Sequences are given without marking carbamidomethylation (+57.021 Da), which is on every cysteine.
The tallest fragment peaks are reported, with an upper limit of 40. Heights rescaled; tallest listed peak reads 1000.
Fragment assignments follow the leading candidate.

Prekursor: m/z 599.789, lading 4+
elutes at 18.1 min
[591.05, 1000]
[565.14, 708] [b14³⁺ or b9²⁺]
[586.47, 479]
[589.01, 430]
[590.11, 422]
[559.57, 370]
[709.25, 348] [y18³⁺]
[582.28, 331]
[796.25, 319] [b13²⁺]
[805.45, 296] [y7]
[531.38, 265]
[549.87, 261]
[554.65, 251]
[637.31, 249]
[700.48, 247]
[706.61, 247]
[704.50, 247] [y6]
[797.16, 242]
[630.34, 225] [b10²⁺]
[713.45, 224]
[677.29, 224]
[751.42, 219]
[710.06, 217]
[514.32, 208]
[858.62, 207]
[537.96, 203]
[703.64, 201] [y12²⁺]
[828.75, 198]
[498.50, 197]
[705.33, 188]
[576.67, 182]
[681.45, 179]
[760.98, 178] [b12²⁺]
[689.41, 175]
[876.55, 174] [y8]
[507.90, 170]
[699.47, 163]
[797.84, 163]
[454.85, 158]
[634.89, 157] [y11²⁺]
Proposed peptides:
1) RDVKEIYSHMTCATDTQNVK - 0.99
Modified residues: only the fixed ones
Calculated monoisotopic mass: 2395.1260 Da
Share of listed intensity explained: 26%
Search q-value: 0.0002
Residues whose order the peaks leave open: R1-D2, V3-S8, T11-C12, D15-K20

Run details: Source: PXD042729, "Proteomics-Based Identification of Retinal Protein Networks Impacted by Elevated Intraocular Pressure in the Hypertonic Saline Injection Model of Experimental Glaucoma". The sample derives from Rattus norvegicus. Retinal protein extraction, reduction, alkylation and trypsin digestion; nanoLC on a 15 cm EASY-Spray PepMap C18 column with a 2 h gradient; data-dependent CID MS/MS on an LTQ Orbitrap Velos Pro; two technical repeats per sample. Recorded for this sample: strain: Brown Norway; material: retina. Digestion was done with trypsin. Data acquired on LTQ Orbitrap Velos. Fragment tolerance: 0.5 m/z.